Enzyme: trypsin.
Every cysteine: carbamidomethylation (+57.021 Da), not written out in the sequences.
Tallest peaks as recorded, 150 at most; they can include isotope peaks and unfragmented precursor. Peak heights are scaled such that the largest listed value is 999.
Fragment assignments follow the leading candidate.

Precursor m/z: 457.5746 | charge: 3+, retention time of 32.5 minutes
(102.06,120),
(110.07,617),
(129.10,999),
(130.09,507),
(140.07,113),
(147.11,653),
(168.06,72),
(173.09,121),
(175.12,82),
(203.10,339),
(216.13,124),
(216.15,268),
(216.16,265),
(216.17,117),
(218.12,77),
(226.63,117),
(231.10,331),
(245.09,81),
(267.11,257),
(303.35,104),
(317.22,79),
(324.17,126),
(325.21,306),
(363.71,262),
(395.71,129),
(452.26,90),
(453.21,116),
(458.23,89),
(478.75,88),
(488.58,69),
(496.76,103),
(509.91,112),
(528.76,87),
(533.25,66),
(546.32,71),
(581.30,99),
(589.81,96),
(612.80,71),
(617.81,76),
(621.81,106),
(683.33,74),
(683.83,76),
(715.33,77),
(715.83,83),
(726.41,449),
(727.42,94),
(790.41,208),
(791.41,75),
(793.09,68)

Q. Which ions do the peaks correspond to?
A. 102.06 imm(E), 110.07 imm(H), 129.10 y1-H2O, 130.09 y1-NH3, 147.11 y1, 216.13 b2, 218.12 b4-NH3^2, 226.63 b4^2, 317.22 y3, 324.17 SVH internal, 363.71 y7-CH4SO^2, 395.71 y7^2, 452.26 b4, 453.21 SVHE internal, 496.76 y9-CH4SO^2, 528.76 y9^2, 546.32 y5, 581.30 b5, 589.81 y11-CH4SO^2, 612.80 b11^2, 621.81 y11^2, 726.41 y7-CH4SO, 727.42 y7-CH4SO M+1, 790.41 y7, 791.41 y7 M+1

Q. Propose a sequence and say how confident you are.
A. KSVHEPM(ox)QTGLK
Estimated confidence: confident, 99%
Next best: none close

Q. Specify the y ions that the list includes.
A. y1, y3, y5, y7, y9 and y11.

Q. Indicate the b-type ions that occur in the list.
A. b2, b4, b5 and b11.